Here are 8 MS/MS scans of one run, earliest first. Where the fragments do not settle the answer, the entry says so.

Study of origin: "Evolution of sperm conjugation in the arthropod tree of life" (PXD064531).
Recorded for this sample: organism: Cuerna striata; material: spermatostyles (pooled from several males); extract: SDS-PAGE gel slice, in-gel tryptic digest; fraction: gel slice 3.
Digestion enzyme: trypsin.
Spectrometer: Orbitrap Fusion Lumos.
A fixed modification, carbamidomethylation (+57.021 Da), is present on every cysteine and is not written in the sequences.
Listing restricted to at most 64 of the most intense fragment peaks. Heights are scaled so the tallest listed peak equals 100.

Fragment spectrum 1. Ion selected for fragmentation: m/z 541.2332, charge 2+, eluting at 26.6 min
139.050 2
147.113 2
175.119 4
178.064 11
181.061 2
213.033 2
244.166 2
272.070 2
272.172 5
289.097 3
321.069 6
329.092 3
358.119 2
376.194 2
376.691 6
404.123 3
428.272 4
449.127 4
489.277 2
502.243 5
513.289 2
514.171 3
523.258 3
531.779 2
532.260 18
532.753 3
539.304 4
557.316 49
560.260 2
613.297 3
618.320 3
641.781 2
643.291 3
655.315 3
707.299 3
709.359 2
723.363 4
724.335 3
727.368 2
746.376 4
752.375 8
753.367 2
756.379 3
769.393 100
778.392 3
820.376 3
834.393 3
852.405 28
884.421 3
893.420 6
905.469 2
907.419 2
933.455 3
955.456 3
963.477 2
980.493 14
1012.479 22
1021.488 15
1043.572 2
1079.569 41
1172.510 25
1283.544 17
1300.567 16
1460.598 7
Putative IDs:
  NM[+15.9949]IM[+15.9949]QCPR | 90%
Protein: Uncharacterized protein (g.13671, A0A1B6GAG9) | Order not shown by the fragments: N1-M2, Q5-C6
Peak identities: 272.172: y2; 175.119: y1; 756.379: y6-CH4SO; 820.376: y6; 707.299: y5; 560.260: y4
Looks chimeric with: CCQCGADPDERPR/3 at m/z 540.88, with 321.069: b2; 428.272: y3; 449.127: b3; 557.316: y4; 769.393: y6; 884.421: y7; 955.456: y8; 1012.479: y9; 1172.510: y10; 1300.567: y11; 1460.598: y12

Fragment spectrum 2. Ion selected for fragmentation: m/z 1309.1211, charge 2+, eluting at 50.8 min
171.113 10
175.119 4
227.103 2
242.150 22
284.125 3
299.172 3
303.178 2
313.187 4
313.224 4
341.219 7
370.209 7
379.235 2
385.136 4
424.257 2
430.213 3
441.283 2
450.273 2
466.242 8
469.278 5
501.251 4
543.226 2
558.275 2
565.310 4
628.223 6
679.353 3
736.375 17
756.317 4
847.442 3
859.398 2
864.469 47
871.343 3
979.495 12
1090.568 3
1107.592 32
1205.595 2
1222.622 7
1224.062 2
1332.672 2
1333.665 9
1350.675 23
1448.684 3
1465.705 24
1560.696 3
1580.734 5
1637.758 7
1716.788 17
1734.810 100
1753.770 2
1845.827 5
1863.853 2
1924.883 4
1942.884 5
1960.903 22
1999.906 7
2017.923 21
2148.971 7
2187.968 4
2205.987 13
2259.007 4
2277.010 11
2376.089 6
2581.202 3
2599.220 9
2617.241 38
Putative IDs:
  AVAVAGMGPEPGDDQDKDKGNVYQR | 99%
Protein: Cytosol aminopeptidase domain-containing protein (g.27273, A0A1B6GLC1) | Order not shown by the fragments: A1-V2
Peak identities: 1734.810: y15; 864.469: y7; 2617.241: parent; 1107.592: y9; 1465.705: y12; 1350.675: y11; 1960.903: y17; 242.150: b3; 2017.923: y18; 1716.788: y15-H2O; 736.375: y6; 2205.987: y20; 979.495: y8; 2277.010: y21; 171.113: b2; 466.242: y3; 1637.758: y14; 1222.622: y10; 2148.971: y19; 1999.906: y18-H2O; 341.219: b4; 2376.089: y22; 628.223: int PGDDQD; 1845.827: y16-H2O; 469.278: b6; 1942.884: y17-H2O; 1580.734: y13; 313.224: a4; 385.136: int PGDD; 175.119: y1; 565.310: y4; 2259.007: y21-H2O; 2187.968: y20-H2O; 1448.684: y12-NH3; 679.353: y5; 847.442: y7-NH3; 284.125: int GPE; 299.172: int AVAG; 1090.568: y9-NH3; 303.178: y2; 1863.853: y16; 1224.062: y23++; 441.283: a6; 1753.770: b18; 1205.595: y10-NH3; 1332.672: y11-H2O; 859.398: y15-NH3++; 227.103: int PE

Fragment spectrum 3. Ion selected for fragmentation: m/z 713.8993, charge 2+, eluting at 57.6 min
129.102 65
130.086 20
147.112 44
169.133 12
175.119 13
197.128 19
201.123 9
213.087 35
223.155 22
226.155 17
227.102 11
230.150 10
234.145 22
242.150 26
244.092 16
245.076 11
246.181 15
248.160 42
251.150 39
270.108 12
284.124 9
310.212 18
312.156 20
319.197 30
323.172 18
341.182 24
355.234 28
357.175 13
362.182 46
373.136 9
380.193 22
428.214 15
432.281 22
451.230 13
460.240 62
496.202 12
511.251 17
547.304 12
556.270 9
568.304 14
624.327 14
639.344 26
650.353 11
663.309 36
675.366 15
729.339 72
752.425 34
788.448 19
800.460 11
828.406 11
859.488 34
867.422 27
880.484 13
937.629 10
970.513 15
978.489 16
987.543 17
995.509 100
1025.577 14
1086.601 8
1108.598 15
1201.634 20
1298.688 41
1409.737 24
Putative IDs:
  KPDVQALQDIATK | 99%
Protein: transketolase (g.28446, A0A1B6FX58) | Order not shown by the fragments: none
Peak identities: 995.509: b9; 129.102: y1-H2O; 147.112: y1; 248.160: y2; 1298.688: y12; 213.087: int PD; 752.425: b7; 859.488: y8; 319.197: y3; 242.150: int LQ; 639.344: b6; 341.182: b3; 432.281: y4; 312.156: int PDV; 1201.634: y11; 130.086: y1-NH3; 788.448: y7; 323.172: b3-H2O; 987.543: y9; 226.155: b2; 511.251: int PDVQA; 244.092: int QD; 978.489: b9-NH3; 675.366: y6; 970.513: y9-NH3; 428.214: int ALQD; 1108.598: b10; 568.304: b5; 880.484: b8; 357.175: int LQD; 547.304: y5; 230.150: y2-H2O; 1086.601: y10

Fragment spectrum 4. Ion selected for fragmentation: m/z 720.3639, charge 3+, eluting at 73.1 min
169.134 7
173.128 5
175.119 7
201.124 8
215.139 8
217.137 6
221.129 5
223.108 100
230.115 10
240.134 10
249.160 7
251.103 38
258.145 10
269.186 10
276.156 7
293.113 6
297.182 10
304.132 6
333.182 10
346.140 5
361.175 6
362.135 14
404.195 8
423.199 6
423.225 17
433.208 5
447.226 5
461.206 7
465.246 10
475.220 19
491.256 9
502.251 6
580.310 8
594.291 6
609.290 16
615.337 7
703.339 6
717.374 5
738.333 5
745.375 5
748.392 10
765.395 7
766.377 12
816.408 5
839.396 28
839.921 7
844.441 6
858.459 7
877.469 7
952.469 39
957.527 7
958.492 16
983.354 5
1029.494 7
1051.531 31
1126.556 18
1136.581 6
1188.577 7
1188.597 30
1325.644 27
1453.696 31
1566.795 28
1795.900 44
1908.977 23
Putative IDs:
  SYLTQLGAHHVLTEGEFEK | 99%
Protein: Enoyl-[acyl-carrier-protein] reductase, mitochondrial (g.20942, A0A1B6EQ08) | Order not shown by the fragments: S1-Y2, T4-Q5, G7-A8, L12-T13, G15-E16, E18-K19
Peak identities: 223.108: a2; 1795.900: y16; 952.469: y8; 251.103: b2; 1453.696: y13; 1051.531: y9; 1188.597: y10; 1566.795: y14; 1325.644: y11; 1908.977: y17; 423.225: y3; 609.290: y5; 258.145: y2-H2O; 230.115: int TQ; 215.139: int LT; 276.156: y2; 447.226: b4-H2O; 738.333: y6

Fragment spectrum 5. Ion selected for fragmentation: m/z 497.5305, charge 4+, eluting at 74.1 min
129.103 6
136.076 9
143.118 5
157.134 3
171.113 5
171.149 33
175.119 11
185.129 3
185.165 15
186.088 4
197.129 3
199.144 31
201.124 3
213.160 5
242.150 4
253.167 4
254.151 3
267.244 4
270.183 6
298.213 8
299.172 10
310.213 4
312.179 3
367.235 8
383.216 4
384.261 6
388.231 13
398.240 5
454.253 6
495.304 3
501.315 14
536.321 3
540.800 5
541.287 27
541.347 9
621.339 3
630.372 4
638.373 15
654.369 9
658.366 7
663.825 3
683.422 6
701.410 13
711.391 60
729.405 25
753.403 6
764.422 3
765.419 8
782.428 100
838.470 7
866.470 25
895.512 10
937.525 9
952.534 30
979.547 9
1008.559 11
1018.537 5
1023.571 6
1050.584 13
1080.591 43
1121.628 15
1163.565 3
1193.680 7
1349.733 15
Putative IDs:
  IRPAGYAHLAAIDHLVNR | 99%
Protein: Complex I-49kD (g.26513, A0A1B6EN86) | Order not shown by the fragments: I1-G5, V16-N17
Peak identities: 711.391: b7-H2O; 729.405: b7; 866.470: b8; 1349.733: b13; 1121.628: b11; 638.373: y5; 501.315: y4; 388.231: y3; 701.410: a7; 1050.584: b10; 175.119: y1; 1008.559: y9; 136.076: Imm-Y; 937.525: y8; 979.547: b9; 838.470: a8; 658.366: b6; 753.403: y6; 630.372: a6; 253.167: b2-NH3; 495.304: b5

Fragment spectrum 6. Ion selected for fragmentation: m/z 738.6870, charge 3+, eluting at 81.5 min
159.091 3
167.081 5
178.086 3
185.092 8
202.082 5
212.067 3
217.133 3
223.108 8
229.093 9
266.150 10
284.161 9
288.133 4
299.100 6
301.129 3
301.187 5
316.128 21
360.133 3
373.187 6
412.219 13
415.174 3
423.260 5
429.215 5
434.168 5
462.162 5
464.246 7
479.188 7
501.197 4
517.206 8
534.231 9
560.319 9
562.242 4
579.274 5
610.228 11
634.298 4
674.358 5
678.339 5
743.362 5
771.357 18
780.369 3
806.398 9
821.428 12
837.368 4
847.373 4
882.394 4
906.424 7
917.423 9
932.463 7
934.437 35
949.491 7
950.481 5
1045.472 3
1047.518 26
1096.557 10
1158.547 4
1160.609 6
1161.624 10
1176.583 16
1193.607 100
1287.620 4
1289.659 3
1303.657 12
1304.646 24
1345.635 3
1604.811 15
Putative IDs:
  YSNNMPSVQPFQFNHYIK | 99%
Protein: Hemocyanin/hexamerin middle domain-containing protein (g.21749, A0A1B6FNL6) | Order not shown by the fragments: Y1-N4, P6-Q9, Y16-K18
Peak identities: 1193.607: y9; 1304.646: y10-NH3; 771.357: int PFQFNH; 1176.583: y9-NH3; 1604.811: y13; 412.219: int PSVQ; 821.428: y6; 610.228: b5; 266.150: int PSV-H2O; 1096.557: y8; 229.093: int NN; 560.319: y4; 284.161: int PSV; 223.108: a2; 185.092: int PS; 479.188: b4; 932.463: y7-NH3; 949.491: y7; 373.187: int QPF; 674.358: y5; 462.162: b4-NH3; 202.082: int SN; 167.081: int PS-H2O; 423.260: y3; 562.242: int FNHY; 634.298: int PFQFN; 360.133: int NNM; 415.174: int NHY; 301.129: int HY

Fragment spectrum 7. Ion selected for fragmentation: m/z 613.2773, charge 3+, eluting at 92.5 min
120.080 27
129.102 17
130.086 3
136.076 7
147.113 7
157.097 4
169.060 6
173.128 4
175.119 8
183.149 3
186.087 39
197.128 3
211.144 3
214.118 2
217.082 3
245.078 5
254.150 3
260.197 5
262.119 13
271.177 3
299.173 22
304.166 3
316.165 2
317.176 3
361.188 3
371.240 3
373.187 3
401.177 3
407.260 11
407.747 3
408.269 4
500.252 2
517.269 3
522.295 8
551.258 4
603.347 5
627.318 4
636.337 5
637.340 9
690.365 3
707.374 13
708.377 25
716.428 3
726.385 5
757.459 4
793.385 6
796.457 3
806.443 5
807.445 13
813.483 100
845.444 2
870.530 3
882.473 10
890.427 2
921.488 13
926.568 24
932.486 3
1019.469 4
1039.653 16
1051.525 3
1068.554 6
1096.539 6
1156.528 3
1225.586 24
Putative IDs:
  MMDADYASAATM[+15.9949]LGVFK | 60%
  another sequence or form | 40%
Peak identities: 120.080: Imm-F; 129.102: y1-H2O; 882.473: y8; 147.113: y1; 136.076: Imm-Y; 245.078: b2-H2O; 130.086: y1-NH3; 197.128: y3++
Looks chimeric with: GQILPLSELVR/2 at m/z 612.87, with 175.119: y1; 186.087: b2; 299.173: b3; 603.347: y5; 716.428: y6; 813.483: y7; 926.568: y8; 1039.653: y9

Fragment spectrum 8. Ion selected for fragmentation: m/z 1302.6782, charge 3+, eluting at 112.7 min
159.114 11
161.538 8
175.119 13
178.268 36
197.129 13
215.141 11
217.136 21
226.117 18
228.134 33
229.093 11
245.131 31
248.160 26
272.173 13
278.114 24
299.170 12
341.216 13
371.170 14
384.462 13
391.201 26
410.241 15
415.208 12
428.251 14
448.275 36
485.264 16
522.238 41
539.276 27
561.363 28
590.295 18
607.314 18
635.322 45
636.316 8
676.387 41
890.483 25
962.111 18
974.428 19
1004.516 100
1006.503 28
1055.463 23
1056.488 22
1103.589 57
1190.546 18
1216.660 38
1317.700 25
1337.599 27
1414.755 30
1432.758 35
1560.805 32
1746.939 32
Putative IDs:
  MLYNIVDSTSNVANNAIVQLSVQNTLVNDVDLSLTK | 90%
Order not shown by the fragments: M1-L2, Y3-N4, V6-T25, D29-V30, S33-L34, T35-K36
Peak identities: 1004.516: y9; 1103.589: y10; 635.322: b5; 676.387: y6; 522.238: b4; 1216.660: y11; 448.275: y4; 228.134: int NI; 245.131: b2; 1414.755: y13-NH3; 561.363: y5; 248.160: y2; 890.483: y8; 278.114: int YN; 217.136: a2; 428.251: int VQLS; 197.129: int TL-H2O; 341.216: int IVQ; 299.170: int NAI; 229.093: int NN; 215.141: int TL